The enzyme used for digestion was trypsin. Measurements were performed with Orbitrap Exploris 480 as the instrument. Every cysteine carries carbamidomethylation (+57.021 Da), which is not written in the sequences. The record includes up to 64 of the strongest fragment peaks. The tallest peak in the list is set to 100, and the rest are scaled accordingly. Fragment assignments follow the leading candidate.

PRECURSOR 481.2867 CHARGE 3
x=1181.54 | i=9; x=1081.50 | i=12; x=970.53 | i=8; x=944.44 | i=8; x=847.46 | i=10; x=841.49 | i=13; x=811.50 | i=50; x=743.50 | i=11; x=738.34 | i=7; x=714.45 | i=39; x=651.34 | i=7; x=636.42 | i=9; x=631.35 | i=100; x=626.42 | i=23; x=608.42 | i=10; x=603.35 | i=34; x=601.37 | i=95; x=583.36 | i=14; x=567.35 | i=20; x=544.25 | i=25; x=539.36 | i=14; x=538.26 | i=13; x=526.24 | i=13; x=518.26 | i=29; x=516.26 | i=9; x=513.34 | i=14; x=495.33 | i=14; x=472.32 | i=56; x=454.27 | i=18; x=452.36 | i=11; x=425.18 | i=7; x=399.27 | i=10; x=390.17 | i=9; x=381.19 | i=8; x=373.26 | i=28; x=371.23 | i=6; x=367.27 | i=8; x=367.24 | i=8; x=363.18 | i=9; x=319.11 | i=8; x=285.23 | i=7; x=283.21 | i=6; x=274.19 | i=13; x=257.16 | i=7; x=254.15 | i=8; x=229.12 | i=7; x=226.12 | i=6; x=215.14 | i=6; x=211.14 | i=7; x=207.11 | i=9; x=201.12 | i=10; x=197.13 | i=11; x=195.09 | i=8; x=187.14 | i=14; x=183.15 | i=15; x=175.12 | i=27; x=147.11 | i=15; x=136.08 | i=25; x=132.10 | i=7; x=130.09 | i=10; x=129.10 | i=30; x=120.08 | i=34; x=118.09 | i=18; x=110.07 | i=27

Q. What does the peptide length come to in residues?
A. It has 12 residues.

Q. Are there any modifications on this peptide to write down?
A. Yes. Reportable: oxidation on M4.

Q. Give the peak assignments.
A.
  175.12 y1+
  274.19 y2+
  373.26 y3+
  472.32 y4+
  601.37 y5+
  714.45 y6+
  811.50 y7+
  371.23 b3+
  518.26 b4+
  631.35 b5+
  841.49 b7+
  970.53 b8+
  257.16 y2-NH3+
  583.36 y5-H2O+
  454.27 b4-CH4SO+
  567.35 b5-CH4SO+
  603.35 a5+
  183.15 int. IP-CO
  201.12 int. EV-CO
  211.14 int. IP
  229.12 int. EV
  390.17 int. LEM(+15.99)

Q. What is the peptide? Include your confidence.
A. KLEM(+15.99)IPLEVVVR
Probability: 99%

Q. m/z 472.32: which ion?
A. Ion y4+ is the peak at m/z 472.32: the last 4 residues (VVVR), charge 1+.

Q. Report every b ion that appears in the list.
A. b3, b4, b5, b7 and b8.

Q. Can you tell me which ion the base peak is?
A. mz=631.35; ion=b5+; description=the first 5 residues (KLEMI), charge 1+

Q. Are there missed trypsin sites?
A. 1, on the C-terminal side of K1.